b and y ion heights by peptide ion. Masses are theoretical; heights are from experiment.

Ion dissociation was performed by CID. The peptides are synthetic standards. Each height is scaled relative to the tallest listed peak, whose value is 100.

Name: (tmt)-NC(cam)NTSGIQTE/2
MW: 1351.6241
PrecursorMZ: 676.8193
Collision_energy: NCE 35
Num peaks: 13
249.108 25 y2
377.167 30 y3
490.251 3 y4
504.244 2 b2
547.272 6 y5
618.287 6 b3
634.304 13 y6
719.334 17 b4
735.352 3 y7
806.366 19 b5
863.388 14 b6
976.472 100 b7
1104.531 56 b8

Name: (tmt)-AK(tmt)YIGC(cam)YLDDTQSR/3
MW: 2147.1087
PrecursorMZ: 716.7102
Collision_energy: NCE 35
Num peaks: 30
301.207 2 b1
329.736 9 b2 2+
390.210 1 y3
411.268 28 b3 2+
467.810 34 b4 2+
491.257 83 y4
496.321 12 b5 2+
576.336 32 b6 2+
606.284 51 y5
607.759 13 y10 2+
658.465 49 b2
664.301 3 y11 2+
721.311 3 y6
771.923 100 b9 2+
821.529 4 b3
829.437 83 b10 2+
834.395 12 y7
879.960 6 b11 2+
924.462 7 y13 2+
934.613 5 b4
943.990 10 b12 2+
987.506 11 b13 2+
991.634 2 b5
997.458 44 y8
1151.665 2 b6
1157.489 4 y9
1214.511 19 y10
1314.728 1 b7
1327.595 3 y11
1490.658 2 y12

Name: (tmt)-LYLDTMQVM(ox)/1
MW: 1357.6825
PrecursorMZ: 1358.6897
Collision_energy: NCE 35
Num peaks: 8
506.318 18 b2
619.402 25 b3
734.429 100 b4
835.476 39 b5
966.517 50 b6
1016.443 4 y8
1094.575 75 b7
1193.644 89 b8

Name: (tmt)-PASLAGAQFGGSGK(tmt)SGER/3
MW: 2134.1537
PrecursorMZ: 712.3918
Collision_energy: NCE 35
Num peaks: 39
327.223 2 b1
361.183 5 y3
398.260 21 b2
403.240 5 y5 2+
431.751 9 y6 2+
448.215 9 y4
475.267 9 y7 2+
485.292 35 b3
503.778 9 y8 2+
532.288 19 y9 2+
598.376 47 b4
605.823 44 y10 2+
669.413 86 b5
705.370 7 y12 2+
726.435 47 b6
733.881 53 y13 2+
769.400 70 y14 2+
797.472 40 b7
805.473 7 y5
825.942 40 y15 2+
844.480 26 b14 2+
862.494 12 y6
869.458 67 y16 2+
887.996 19 b15 2+
904.976 26 y17 2+
916.507 14 b16 2+
925.530 42 b8
949.526 7 y7
981.028 100 b17 2+
1006.548 16 y8
1063.569 33 y9
1072.599 9 b9
1129.620 2 b10
1186.642 2 b11
1210.638 19 y10
1338.696 5 y11
1409.733 2 y12
1466.755 9 y13
1537.792 5 y14

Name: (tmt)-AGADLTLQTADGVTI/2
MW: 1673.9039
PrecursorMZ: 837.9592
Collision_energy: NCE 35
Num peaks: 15
504.266 9 y5
544.293 9 b4
657.377 36 b5
676.351 27 y7
758.425 64 b6
804.410 36 y8
871.509 100 b7
917.494 9 y9
999.567 100 b8
1018.542 9 y10
1100.615 27 b9
1171.652 55 b10
1286.679 27 b11
1343.700 18 b12
1442.769 45 b13

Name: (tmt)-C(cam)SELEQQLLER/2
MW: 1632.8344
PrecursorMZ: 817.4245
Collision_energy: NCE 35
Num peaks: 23
304.162 3 y2
329.698 2 y5 2+
390.201 19 b1
417.246 7 y3
477.233 11 b2
514.790 2 y8 2+
530.330 10 y4
579.312 3 y9 2+
606.275 51 b3
622.828 1 y10 2+
658.388 9 y5
719.360 48 b4
786.447 100 y6
848.402 67 b5
915.489 19 y7
976.461 25 b6
1028.573 48 y8
1104.519 36 b7
1157.616 12 y9
1217.603 26 b8
1244.648 40 y10
1330.687 15 b9
1459.730 29 b10

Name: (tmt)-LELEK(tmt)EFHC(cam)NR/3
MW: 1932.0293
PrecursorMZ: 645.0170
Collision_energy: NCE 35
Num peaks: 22
289.162 5 y2
343.254 14 b1
431.685 1 y6 2+
449.193 11 y3
472.297 41 b2
536.344 18 b5 2+
585.381 9 b3
586.251 44 y4
600.866 100 b6 2+
610.314 89 y7 2+
674.835 43 y8 2+
714.424 40 b4
731.377 58 y9 2+
733.320 37 y5
742.929 23 b8 2+
795.898 21 y10 2+
822.945 19 b9 2+
862.362 7 y6
879.966 95 b10 2+
1071.681 1 b5
1347.792 1 b7
1348.663 1 y8

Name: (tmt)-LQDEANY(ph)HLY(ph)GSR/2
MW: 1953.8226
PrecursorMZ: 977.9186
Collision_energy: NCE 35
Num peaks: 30
319.172 3 y3
343.254 9 b1
471.313 12 b2
562.202 9 y4
585.212 3 y8 2+
586.340 100 b3
620.731 2 y9 2+
640.779 2 b8 2+
675.286 9 y5
697.321 4 b9 2+
715.382 21 b4
742.766 1 y11 2+
786.419 12 b5
806.795 2 y12 2+
812.345 14 y6
818.836 3 b10 2+
847.347 2 b11 2+
890.863 11 b12 2+
900.462 15 b6
1055.375 7 y7
1143.492 12 b7
1169.418 8 y8
1240.455 16 y9
1280.551 7 b8
1369.497 26 y10
1393.635 7 b9
1484.524 6 y11
1636.665 4 b10
1693.686 1 b11
1780.718 1 b12

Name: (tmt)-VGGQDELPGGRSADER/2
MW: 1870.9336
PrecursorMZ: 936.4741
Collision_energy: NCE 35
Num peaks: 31
304.162 29 y2
329.239 2 b1
386.260 1 b2
443.282 1 b3
490.226 1 y4
571.340 3 b4
577.258 4 y5
593.794 3 y11 2+
686.367 69 b5
727.383 2 b13 2+
743.848 1 y14 2+
772.358 5 y15 2+
784.897 15 b14 2+
790.380 2 y7
815.410 21 b6
847.402 4 y8
849.418 27 b15 2+
928.494 6 b7
944.454 2 y9
1025.547 1 b8
1057.538 9 y10
1082.568 2 b9
1139.589 1 b10
1186.581 34 y11
1295.691 4 b11
1301.608 2 y12
1382.723 2 b12
1453.760 2 b13
1543.710 1 y15
1568.787 100 b14
1697.829 17 b15

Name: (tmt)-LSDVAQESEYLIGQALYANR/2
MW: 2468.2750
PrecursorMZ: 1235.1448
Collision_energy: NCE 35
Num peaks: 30
360.199 2 y3
430.286 6 b2
523.262 10 y4
545.313 100 b3
636.346 9 y5
644.382 35 b4
707.383 14 y6
715.419 33 b5
835.442 7 y7
843.477 35 b6
892.464 92 y8
972.520 45 b7
1005.548 45 y9
1059.552 16 b8
1118.632 35 y10
1188.595 30 b9
1281.695 49 y11
1351.658 49 b10
1410.738 17 y12
1464.742 57 b11
1497.770 66 y13
1577.826 47 b12
1626.812 32 y14
1634.848 7 b13
1754.871 18 y15
1762.906 9 b14
1825.908 39 y16
1833.943 8 b15
1924.976 48 y17
1947.027 7 b16

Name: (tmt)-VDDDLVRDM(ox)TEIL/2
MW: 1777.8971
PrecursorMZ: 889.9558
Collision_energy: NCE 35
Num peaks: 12
444.266 43 b2
559.292 71 b3
579.304 71 b8 2+
674.319 100 b4
767.866 100 b11 2+
787.404 29 b5
824.409 86 b12 2+
1042.573 29 b7
1105.592 43 y9
1157.600 29 b8
1220.619 43 y10
1335.646 29 y11

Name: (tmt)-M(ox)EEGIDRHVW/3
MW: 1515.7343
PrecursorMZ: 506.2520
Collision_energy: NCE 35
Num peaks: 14
205.097 24 y1
299.166 9 y4 2+
304.166 18 y2
377.206 4 b1
413.222 4 y6 2+
441.224 16 y3
538.766 16 b7 2+
607.295 89 b8 2+
635.291 13 b3
656.829 100 b9 2+
692.312 9 b4
712.353 11 y5
882.458 2 y7
920.423 7 b6